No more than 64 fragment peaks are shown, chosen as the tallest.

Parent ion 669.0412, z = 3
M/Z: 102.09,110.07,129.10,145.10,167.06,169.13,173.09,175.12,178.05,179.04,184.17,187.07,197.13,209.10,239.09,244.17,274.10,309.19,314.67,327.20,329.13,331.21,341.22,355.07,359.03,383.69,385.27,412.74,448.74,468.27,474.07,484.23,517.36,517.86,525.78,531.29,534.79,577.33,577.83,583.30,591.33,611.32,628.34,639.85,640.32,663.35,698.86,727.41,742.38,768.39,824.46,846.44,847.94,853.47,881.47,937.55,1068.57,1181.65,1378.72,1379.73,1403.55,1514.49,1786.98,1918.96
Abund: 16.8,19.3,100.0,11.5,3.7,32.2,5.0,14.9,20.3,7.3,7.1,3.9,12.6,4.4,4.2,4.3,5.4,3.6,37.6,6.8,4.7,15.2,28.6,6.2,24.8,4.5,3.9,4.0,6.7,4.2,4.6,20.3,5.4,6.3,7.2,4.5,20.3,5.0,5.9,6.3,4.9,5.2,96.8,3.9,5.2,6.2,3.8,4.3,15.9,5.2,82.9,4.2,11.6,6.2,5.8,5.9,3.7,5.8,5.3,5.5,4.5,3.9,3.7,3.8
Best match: TAKPTKPAASDLPVPAEGVR - 0.90
PTMs: none; Formula: C88H149N25O28; Theoretical neutral mass: 2004.1004 Da; Error: +0.7 ppm; Matched intensity: 51%; Cleavages seen: 9 of 19; From protein: Caldesmon 1 (CALD1, A0A3Q2I686); Residues: 712-731; Stretches of unproven order: T1-A2, K3-K6, P7-D11, A16-E17, G18-V19
Identified fragments: 175.12 is y1, 331.21 is y3, 531.29 is y5, 628.34 is y6, 314.67 is y6(2+), 727.41 is y7, 824.46 is y8, 412.74 is y8(2+), 937.55 is y9, 1378.72 is y14, 173.09 is b2, 1068.57 is b11, 534.79 is b11(2+), 1181.65 is b12, 591.33 is b12(2+), 639.85 is b13(2+), 611.32 is y6-NH3, 468.27 is b10-H2O(2+), 525.78 is b11-H2O(2+), 145.10 is a2, 169.13 is internal PV-CO, 187.07 is internal EG, 197.13 is internal PV, 274.10 is internal ASD, 309.19 is internal KPT-H2O, 327.20 is internal KPT, 1379.73 is y14 13C

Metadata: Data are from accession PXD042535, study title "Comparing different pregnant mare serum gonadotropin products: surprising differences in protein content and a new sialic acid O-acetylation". The sample comes from Equus caballus. Conditions of this sample: material: pregnant mare serum gonadotropin product; product: company D. The protease used was trypsin. Instrument | Q Exactive.